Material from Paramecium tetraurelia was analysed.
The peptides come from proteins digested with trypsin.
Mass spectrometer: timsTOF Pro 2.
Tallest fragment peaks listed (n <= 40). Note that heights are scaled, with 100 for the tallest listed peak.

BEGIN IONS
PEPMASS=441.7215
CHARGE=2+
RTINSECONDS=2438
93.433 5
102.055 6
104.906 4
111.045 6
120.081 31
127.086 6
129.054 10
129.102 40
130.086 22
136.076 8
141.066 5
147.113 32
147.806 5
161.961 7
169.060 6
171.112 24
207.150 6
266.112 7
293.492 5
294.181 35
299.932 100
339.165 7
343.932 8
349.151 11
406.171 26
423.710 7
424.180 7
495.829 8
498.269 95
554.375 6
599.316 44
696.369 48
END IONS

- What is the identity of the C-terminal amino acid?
  That is lysine (K).

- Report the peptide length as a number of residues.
  A total of 8 residues.

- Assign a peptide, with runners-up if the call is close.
  EGPTGFFK, confident, 99%

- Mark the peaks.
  {"a_1": 102.055, "imm F": 120.081, "y_1-H2O": 129.102, "y_1-NH3": 130.086, "y_1": 147.113, "b_2-H2O": 169.060, "b_3-H2O": 266.112, "y_2": 294.181, "b_5-H2O": 424.180, "y_4": 498.269, "y_5": 599.316, "y_6": 696.369}

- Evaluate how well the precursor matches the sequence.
  Using the theoretical m/z of 441.7214, one obtains an error of +0.1 ppm.

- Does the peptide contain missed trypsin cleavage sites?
  No, none.

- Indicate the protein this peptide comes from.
  ADP/ATP translocase (GSPATT00003311001, A0DZ75), residues 271 to 278.

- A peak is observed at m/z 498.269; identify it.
  The peak at m/z 498.269 is assigned to y_4, which represents the last 4 residues (GFFK), charge 1+.